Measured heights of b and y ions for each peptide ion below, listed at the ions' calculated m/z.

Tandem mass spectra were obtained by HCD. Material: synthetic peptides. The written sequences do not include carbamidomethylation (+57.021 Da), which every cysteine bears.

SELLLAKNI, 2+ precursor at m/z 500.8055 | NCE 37
mz:132.102; intensity:42; assignment:y1
mz:217.082; intensity:999; assignment:b2
mz:246.145; intensity:114; assignment:y2
mz:330.166; intensity:377; assignment:b3
mz:374.240; intensity:240; assignment:y3
mz:443.250; intensity:74; assignment:b4
mz:445.277; intensity:183; assignment:y4
mz:556.334; intensity:15; assignment:b5
mz:558.361; intensity:130; assignment:y5
mz:627.371; intensity:6; assignment:b6
mz:671.445; intensity:64; assignment:y6
mz:784.529; intensity:18; assignment:y7
mz:869.509; intensity:16; assignment:b8

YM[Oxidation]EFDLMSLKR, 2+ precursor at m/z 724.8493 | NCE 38
mz:175.119; intensity:830; assignment:y1
mz:303.214; intensity:159; assignment:y2
mz:311.106; intensity:490; assignment:b2
mz:416.298; intensity:133; assignment:y3
mz:440.149; intensity:214; assignment:b3
mz:503.330; intensity:442; assignment:y4
mz:634.370; intensity:571; assignment:y5
mz:747.455; intensity:981; assignment:y6
mz:862.482; intensity:747; assignment:y7
mz:1009.550; intensity:750; assignment:y8
mz:1138.593; intensity:999; assignment:y9

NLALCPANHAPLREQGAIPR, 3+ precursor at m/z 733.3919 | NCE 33
mz:175.119; intensity:80; assignment:y1
mz:228.134; intensity:456; assignment:b2
mz:272.172; intensity:45; assignment:y2
mz:299.171; intensity:361; assignment:b3
mz:412.255; intensity:33; assignment:b4
mz:568.830; intensity:113; assignment:y10 2+
mz:604.349; intensity:46; assignment:y11 2+
mz:672.878; intensity:37; assignment:y12 2+
mz:729.900; intensity:77; assignment:y13 2+
mz:765.418; intensity:81; assignment:y14 2+
mz:813.945; intensity:999; assignment:y15 2+
mz:893.960; intensity:654; assignment:y16 2+
mz:950.502; intensity:480; assignment:y17 2+
mz:986.021; intensity:502; assignment:y18 2+